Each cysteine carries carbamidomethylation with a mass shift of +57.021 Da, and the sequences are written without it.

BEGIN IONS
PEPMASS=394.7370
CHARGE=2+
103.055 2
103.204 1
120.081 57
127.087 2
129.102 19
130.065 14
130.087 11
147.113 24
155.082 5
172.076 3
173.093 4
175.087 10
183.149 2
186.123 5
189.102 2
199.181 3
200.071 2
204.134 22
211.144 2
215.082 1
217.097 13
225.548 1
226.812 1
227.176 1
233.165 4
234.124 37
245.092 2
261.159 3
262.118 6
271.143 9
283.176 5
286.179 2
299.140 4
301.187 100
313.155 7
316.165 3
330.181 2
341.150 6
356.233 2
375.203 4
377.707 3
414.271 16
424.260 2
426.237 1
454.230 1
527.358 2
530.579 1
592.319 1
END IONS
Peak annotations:
| m/z | ion |
|---|---|
| 147.113 | y1 +K |
| 204.134 | y2 +G |
| 301.187 | y3 +P |
| 414.271 | y4 +I |
| 527.358 | y5 +L |
| 262.118 | b2 +NF |
| 375.203 | b3 +L |
| 129.102 | y1-H2O |
| 130.087 | y1-NH3 |
| 186.123 | y2-H2O |
| 283.176 | y3-H2O |
| 245.092 | b2-NH3 |
| 234.124 | a2 |
| 127.087 | int PG-CO |
| 155.082 | int PG |
| 183.149 | int IP-CO |
| 199.181 | int LI-CO |
| 211.144 | int IP |
| 227.176 | int LI |
| 233.165 | int FL-CO |
| 261.159 | int FL |
| 120.081 | F immonium |
Candidate sequences: {"NFLIPGK": "99%"}
Precursor mass error: +0.3 ppm | Species: Cupriavidus necator

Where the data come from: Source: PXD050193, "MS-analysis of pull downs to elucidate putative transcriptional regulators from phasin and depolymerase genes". The sample was sourced from Cupriavidus necator H16. Sample conditions: strain: Re2058/pCB113 (derived from H16); material: promoter pull-down eluate from crude protein extract; medium: mineral salts medium with canola oil and urea; treatment: promoter DNA pull-down. Proteins were cut into peptides with trypsin. The mass spectrometer was Q Exactive HF. Fragment peaks have been charge-reduced to 1+ wherever their charge could be determined.